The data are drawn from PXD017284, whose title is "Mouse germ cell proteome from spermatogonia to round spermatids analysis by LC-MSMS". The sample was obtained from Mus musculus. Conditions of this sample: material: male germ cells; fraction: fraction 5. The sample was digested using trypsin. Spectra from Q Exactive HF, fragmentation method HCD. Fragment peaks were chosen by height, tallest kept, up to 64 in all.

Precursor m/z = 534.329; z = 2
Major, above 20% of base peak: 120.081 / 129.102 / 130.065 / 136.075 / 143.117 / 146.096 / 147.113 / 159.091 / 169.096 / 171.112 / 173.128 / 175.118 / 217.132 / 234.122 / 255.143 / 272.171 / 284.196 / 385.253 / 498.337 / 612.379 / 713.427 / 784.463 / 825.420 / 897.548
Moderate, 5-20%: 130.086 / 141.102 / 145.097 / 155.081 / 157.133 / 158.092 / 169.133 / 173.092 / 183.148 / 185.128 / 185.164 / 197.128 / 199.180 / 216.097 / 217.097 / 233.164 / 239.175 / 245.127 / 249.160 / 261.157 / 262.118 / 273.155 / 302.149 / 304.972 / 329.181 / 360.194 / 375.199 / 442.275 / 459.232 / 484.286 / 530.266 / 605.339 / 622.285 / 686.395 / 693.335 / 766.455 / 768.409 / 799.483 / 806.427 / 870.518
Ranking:
- GLLATNLLPR	0.99
Mods: none
Monoisotopic mass: 1066.6499 Da
Cleavages seen: 8 of 9
From protein: RNA polymerase II-associated protein 1 (Rpap1, Q80TE0)
Observed mass: 1066.643 Da
Matched peaks:
mz,ion
175.118,y1 +R
272.171,y2 +P
385.253,y3 +L
498.337,y4 +L
612.379,y5 +N
713.427,y6 +T
784.463,y7 +A
897.548,y8 +L
171.112,b2 +GL
284.196,b3 +L
158.092,y1-17
255.143,y2-17
766.455,y7-18
143.117,a2
145.097,internal-AT-28
155.081,internal-AT-18
157.133,internal-LA-28
173.092,internal-AT
185.128,internal-LA
216.097,internal-TN
329.181,internal-TNL